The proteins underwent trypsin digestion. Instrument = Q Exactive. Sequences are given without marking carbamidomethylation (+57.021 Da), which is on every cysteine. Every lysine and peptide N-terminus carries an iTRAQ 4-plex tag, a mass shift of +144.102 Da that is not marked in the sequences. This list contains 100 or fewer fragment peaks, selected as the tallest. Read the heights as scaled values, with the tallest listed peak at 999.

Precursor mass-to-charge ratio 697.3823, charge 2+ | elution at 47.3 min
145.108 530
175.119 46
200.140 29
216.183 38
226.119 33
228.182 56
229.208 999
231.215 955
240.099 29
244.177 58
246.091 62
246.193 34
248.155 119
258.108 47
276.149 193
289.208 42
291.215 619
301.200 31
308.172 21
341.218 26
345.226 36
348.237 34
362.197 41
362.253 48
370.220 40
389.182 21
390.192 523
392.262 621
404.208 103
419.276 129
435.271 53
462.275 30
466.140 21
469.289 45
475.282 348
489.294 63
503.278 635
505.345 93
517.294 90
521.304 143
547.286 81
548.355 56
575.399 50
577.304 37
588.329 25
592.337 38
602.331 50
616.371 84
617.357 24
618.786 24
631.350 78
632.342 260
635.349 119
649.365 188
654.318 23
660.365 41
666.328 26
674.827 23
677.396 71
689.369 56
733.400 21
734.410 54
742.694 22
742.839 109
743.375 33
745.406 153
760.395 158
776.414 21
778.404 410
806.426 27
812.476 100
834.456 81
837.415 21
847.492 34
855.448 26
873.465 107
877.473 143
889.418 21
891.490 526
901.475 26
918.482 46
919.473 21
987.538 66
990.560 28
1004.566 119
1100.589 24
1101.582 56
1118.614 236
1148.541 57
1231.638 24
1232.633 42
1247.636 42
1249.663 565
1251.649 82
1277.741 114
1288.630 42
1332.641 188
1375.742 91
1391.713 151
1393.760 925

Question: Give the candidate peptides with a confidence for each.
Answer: MQIAEGDITK
Reliability: almost certain, 99%

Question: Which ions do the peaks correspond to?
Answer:
- cleaved tag, 145.108
- a1+, 248.155
- b1+, 276.149
- y1+, 291.215
- y2+, 392.262
- b2+, 404.208
- a3+, 489.294
- y3+, 505.345
- b3+, 517.294
- b4+, 588.329
- y5-NH3+, 660.365
- y5+, 677.396
- y7+, 877.473
- b7+, 889.418
- y8+, 990.560
- y9-NH3+, 1101.582
- y9+, 1118.614
- parent+, 1393.760

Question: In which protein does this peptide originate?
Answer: ABC transporter periplasmic protein (macA, A0AB74EDJ1), residues 224 to 233; number of other genes with the same peptide: 1.